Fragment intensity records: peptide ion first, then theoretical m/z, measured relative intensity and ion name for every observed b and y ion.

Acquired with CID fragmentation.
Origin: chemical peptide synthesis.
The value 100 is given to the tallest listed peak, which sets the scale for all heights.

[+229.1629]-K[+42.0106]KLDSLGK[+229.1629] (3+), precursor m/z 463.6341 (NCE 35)
[200.6415,1] b1²⁺
[264.6890,5] b2²⁺
[273.6943,2] y3²⁺
[317.2103,2] y4²⁺
[321.2310,19] b3²⁺
[376.2757,12] y1
[378.7445,32] b4²⁺
[400.2757,2] b1
[422.2605,42] b5²⁺
[431.2658,4] y6²⁺
[433.2972,100] y2
[478.8026,30] b6²⁺
[507.3133,7] b7²⁺
[528.3707,12] b2
[546.3813,18] y3
[633.4133,16] y4
[641.4548,3] b3
[748.4402,5] y5
[756.4817,3] b4
[843.5137,2] b5

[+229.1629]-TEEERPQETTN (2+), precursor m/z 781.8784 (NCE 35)
[331.2179,12] b1
[335.1561,2] y3
[437.7270,15] b5²⁺
[460.2605,48] b2
[464.1987,1] y4
[486.2534,2] b6²⁺
[550.2827,18] b7²⁺
[552.2518,1] y9²⁺
[589.3031,100] b3
[592.2573,6] y5
[614.8040,81] b8²⁺
[665.3278,22] b9²⁺
[689.3101,38] y6
[715.8517,81] b10²⁺
[718.3456,72] b4
[845.4112,38] y7
[874.4468,59] b5
[971.4995,2] b6
[974.4537,77] y8
[1099.5581,4] b7
[1103.4963,27] y9
[1228.6007,6] b8
[1232.5389,15] y10
[1329.6484,3] b9

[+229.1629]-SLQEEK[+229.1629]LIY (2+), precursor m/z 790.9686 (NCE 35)
[317.2022,5] b1
[430.2863,6] b2
[447.7785,1] y5²⁺
[558.3448,8] b3
[587.3476,50] b6²⁺
[643.8896,89] b7²⁺
[687.3875,15] b4
[700.4317,100] b8²⁺
[765.5072,11] y4
[816.4301,12] b5
[894.5498,10] y5
[1023.5924,7] y6
[1151.6510,6] y7
[1264.7350,6] y8

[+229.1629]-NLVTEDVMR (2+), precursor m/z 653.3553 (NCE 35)
[344.2131,15] b1
[405.2278,75] y3
[457.2972,21] b2
[520.2548,19] y4
[556.3656,23] b3
[657.4133,4] b4
[750.3451,12] y6
[786.4559,15] b5
[849.4135,16] y7
[901.4828,100] b6
[962.4976,11] y8
[1000.5513,18] b7
[1131.5917,10] b8

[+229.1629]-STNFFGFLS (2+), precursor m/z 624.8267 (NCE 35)
[219.1339,16] y2
[570.2922,12] y5
[679.3613,12] b4
[826.4297,12] b5
[883.4511,28] b6
[1030.5195,100] b7

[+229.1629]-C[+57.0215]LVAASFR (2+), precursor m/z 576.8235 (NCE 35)
[175.1190,19] y1
[322.1874,9] y2
[382.2267,1] y7²⁺
[390.2009,73] b1
[409.2194,11] y3
[480.2565,15] y4
[503.2849,69] b2
[551.2936,50] y5
[602.3533,91] b3
[650.3621,60] y6
[673.3904,88] b4
[744.4276,100] b5
[763.4461,90] y7
[831.4596,79] b6
[978.5280,15] b7

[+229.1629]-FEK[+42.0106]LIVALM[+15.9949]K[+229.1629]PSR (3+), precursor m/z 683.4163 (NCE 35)
[338.6970,15] b3²⁺
[358.7345,4] y4²⁺
[359.2037,40] y3
[377.2386,15] b1
[395.2390,28] b4²⁺
[432.2522,3] y5²⁺
[451.7811,52] b5²⁺
[488.7942,10] y6²⁺
[501.3153,36] b6²⁺
[506.2812,26] b2
[524.3127,14] y7²⁺
[536.8339,31] b7²⁺
[573.8469,15] y8²⁺
[593.3759,9] b8²⁺
[630.3890,21] y9²⁺
[666.8936,6] b9²⁺
[676.3867,26] b3
[716.4617,18] y4
[771.9838,29] y11²⁺
[789.4708,100] b4
[836.5051,32] y12²⁺
[845.5225,77] b10²⁺
[863.4970,15] y5
[894.0489,5] b11²⁺
[902.5549,72] b5
[937.5649,34] b12²⁺
[976.5811,12] y6
[1001.6233,25] b6
[1047.6182,20] y7
[1072.6604,23] b7
[1146.6866,12] y8
[1185.7445,8] b8
[1259.7708,4] y9
[1332.7799,1] b9

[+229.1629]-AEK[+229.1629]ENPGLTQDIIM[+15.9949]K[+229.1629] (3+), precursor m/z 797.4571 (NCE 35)
[301.2073,18] b1
[376.2757,53] y1
[430.2499,35] b2
[458.7788,18] b4²⁺
[515.8003,41] b5²⁺
[523.3112,18] y2
[564.3267,6] b6²⁺
[592.8374,41] b7²⁺
[603.8519,6] y8²⁺
[632.3626,12] y9²⁺
[636.3952,35] y3
[649.3795,41] b8²⁺
[680.8890,29] y10²⁺
[699.9033,29] b9²⁺
[737.9105,18] y11²⁺
[749.4792,41] y4
[763.9326,59] b10²⁺
[787.5078,12] b3
[821.4460,100] b11²⁺
[864.5062,24] y5
[877.9881,65] b12²⁺
[916.5504,29] b4
[934.5301,35] b13²⁺
[981.0607,12] y13²⁺
[992.5648,24] y6
[1008.0478,29] b14²⁺
[1030.5934,29] b5
[1045.5820,12] y14²⁺
[1093.6124,18] y7
[1206.6965,6] y8
[1263.7180,12] y9
[1297.7516,12] b8
[1360.7708,12] y10

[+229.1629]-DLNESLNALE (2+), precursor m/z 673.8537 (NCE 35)
[261.1445,31] y2
[345.1971,8] b1
[446.2245,23] y4
[559.3086,8] y5
[572.3242,8] b3
[646.3406,38] y6
[701.3668,38] b4
[788.3987,15] b5
[901.4828,54] b6
[1015.5258,31] b7
[1086.5629,100] b8

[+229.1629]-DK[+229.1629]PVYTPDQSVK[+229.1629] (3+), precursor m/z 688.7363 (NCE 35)
[345.1971,21] b1
[351.7312,9] b2²⁺
[376.2757,30] y1
[400.2575,4] b3²⁺
[403.2345,1] y5²⁺
[449.7917,21] b4²⁺
[451.7609,16] y6²⁺
[475.3441,19] y2
[502.2847,6] y7²⁺
[531.3234,49] b5²⁺
[562.3762,28] y3
[581.8472,100] b6²⁺
[583.8163,1] y8²⁺
[630.3737,15] b7²⁺
[690.4348,5] y4
[702.4550,6] b2
[751.9164,22] b9²⁺
[795.4324,13] b10²⁺
[799.5078,15] b3
[805.4617,12] y5
[844.9666,5] b11²⁺
[860.5059,36] y11²⁺
[898.5762,8] b4
[902.5145,70] y6
[1003.5621,11] y7
[1061.6395,10] b5
[1162.6873,14] b6
[1166.6255,5] y8
[1362.7467,4] y10
[1374.7670,1] b8

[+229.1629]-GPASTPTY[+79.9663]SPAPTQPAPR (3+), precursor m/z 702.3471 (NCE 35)
[272.1717,8] y2
[284.6637,1] y5²⁺
[335.1876,4] y6²⁺
[343.2088,3] y3
[384.2444,97] b2
[419.2325,3] y8²⁺
[440.2616,89] y4
[455.2816,5] b3
[467.7589,89] y9²⁺
[511.2749,26] y10²⁺
[542.3136,19] b4
[568.3202,24] y5
[632.7897,10] y11²⁺
[643.3613,81] b5
[669.3679,46] y6
[683.3135,7] y12²⁺
[731.8400,42] y13²⁺
[740.4140,7] b6
[766.4206,100] y7
[782.3638,4] y14²⁺
[825.8798,4] y15²⁺
[837.4577,14] y8
[841.4617,11] b7
[861.3984,3] y16²⁺
[934.5105,68] y9
[1021.5425,20] y10
[1084.4913,28] b8
[1171.5234,37] b9
[1264.5721,2] y11
[1339.6133,49] b11

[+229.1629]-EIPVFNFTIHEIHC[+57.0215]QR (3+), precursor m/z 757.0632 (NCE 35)
[300.6372,2] y4²⁺
[303.1775,5] y2
[359.2128,12] b1
[421.7005,1] y6²⁺
[463.2082,25] y3
[472.2969,36] b2
[490.2300,48] y7²⁺
[546.7720,8] y8²⁺
[569.3496,6] b3
[597.2958,10] y9²⁺
[600.2671,68] y4
[668.4180,73] b4
[670.8300,13] y10²⁺
[713.3511,73] y5
[714.3979,58] b10²⁺
[727.8515,17] y11²⁺
[778.9192,75] b11²⁺
[801.3857,11] y12²⁺
[815.4865,34] b5
[835.4612,43] b12²⁺
[842.3937,73] y6
[850.9199,4] y13²⁺
[899.4463,23] y14²⁺
[903.9907,23] b13²⁺
[929.5294,32] b6
[955.9883,7] y15²⁺
[979.4526,100] y7
[984.0060,17] b14²⁺
[1048.0353,17] b15²⁺
[1076.5978,10] b7
[1092.5367,20] y8
[1177.6455,14] b8
[1193.5844,13] y9
[1290.7295,22] b9
[1340.6528,2] y10